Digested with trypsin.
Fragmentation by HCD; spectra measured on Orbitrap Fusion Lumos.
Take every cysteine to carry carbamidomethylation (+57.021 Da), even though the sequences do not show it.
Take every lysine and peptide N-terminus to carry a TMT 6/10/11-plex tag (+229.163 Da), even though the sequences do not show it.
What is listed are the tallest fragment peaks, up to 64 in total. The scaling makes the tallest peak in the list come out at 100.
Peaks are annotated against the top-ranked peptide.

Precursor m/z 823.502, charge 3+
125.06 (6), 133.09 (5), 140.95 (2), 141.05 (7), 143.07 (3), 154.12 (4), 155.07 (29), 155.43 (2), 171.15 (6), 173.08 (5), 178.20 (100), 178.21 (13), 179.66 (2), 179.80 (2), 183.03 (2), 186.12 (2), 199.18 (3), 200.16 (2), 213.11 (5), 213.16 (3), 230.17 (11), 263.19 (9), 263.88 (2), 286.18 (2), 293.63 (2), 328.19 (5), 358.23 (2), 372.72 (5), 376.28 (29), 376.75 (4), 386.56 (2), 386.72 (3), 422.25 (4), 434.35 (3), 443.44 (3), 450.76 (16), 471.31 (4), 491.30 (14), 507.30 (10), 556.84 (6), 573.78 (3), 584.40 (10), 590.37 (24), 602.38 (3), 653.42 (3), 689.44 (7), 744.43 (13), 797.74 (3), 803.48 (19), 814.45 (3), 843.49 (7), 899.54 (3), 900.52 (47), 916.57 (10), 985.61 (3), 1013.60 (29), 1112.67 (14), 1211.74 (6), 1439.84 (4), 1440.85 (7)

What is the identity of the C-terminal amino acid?
Lysine, K.

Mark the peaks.
int LV (213.16), cleaved tag (230.17), int VLD (328.19), b1 (358.23), y1 (376.28), b2 (471.31), y2 (491.30), b3 (584.40), y3 (590.37), y4 (689.44), b4 (744.43), y5 (803.48), b5 (843.49), y6-NH3 (899.54), b6 (900.52), y6 (916.57), a7 (985.61), b7 (1013.60), b8 (1112.67), b9 (1211.74), b11 (1439.84), b11 isotope (1440.85)

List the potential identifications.
QILCVGLVVLDIINVVDK
Probability: 99%

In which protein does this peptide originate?
Ketohexokinase (Khk, P97328), residues 5 to 22.

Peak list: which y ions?
y1, y2, y3, y4, y5 and y6.

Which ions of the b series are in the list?
b1, b2, b3, b4, b5, b6, b7, b8, b9 and b11.

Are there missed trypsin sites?
It has none.